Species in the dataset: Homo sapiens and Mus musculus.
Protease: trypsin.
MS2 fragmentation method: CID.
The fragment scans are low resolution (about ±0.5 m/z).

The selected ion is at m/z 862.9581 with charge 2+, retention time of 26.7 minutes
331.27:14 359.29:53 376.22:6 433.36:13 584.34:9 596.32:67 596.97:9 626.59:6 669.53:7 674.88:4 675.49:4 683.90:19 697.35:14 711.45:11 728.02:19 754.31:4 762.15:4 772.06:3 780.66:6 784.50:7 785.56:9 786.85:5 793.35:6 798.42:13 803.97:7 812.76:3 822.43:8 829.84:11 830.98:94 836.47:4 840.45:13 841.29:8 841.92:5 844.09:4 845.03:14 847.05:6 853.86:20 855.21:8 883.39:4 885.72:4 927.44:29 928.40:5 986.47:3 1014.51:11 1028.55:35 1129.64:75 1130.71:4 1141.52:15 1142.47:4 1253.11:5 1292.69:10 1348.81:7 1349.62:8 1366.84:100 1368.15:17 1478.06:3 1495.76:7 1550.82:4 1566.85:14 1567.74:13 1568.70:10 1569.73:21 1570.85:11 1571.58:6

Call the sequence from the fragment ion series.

Precursor at m/z 862.9581 and 2+, hence neutral mass 1723.902 Da.

Stepping through the y ions from the C-terminus, beginning from water plus a proton (19.018):
y1 376.22: +357.20 = K(+229.16)
y2 433.36: +57.14 = G
y3 596.32: +162.96 = Y
y4 711.45: +115.13 = D
y5 840.45: +129.00 = E
y6 927.44: +86.99 = S
y7 1028.55: +101.11 = T
y8 1141.52: +112.97 = L/I
y10 1366.84: +225.32 = perhaps P + Q (order unknown)
The whole peptide (MH+) lies 358.07 above the last y ion, matching E with the terminal +229.16

The b series goes from the N-terminus, and its starting value is a proton (1.007):
b1 359.29: +358.28 = E with the terminal +229.16
b3 584.34: +225.05 = perhaps P + Q (order unknown)
b4 697.35: +113.01 = L/I
b5 798.42: +101.07 = T
b6 885.72: +87.30 = S
b7 1014.51: +128.79 = E
b8 1129.64: +115.13 = D
b9 1292.69: +163.05 = Y
Delta mass, final b ion to full peptide (MH+ minus water): 414.21 = perhaps G + K(+229.16) (order unknown)

Together the steps give [TMT6plex]-E[225.05]LTSEDYGK[TMT6plex], with each open stretch written as its mass. L is written for L/I.

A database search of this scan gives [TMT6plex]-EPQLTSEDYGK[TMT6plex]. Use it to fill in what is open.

225.05 = PQ (calculated 225.111)
Whole peptide: calculated 1723.903 Da, measured 1723.902.

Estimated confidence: confident, 99%
Identified fragments:
mz,ion
331.27,a1
359.29,b1
376.22,y1
433.36,y2
584.34,b3
596.32,y3
669.53,a4
683.90,y10²⁺
697.35,b4
711.45,y4
780.66,b5-H2O
798.42,b5
822.43,y5-H2O
840.45,y5
841.29,y5 13C
853.86,precursor-H2O²⁺
885.72,b6
927.44,y6
928.40,y6 13C
986.47,a7
1014.51,b7
1028.55,y7
1129.64,b8
1130.71,b8 13C
1141.52,y8
1142.47,y8 13C
1292.69,b9
1348.81,y10-H2O
1366.84,y10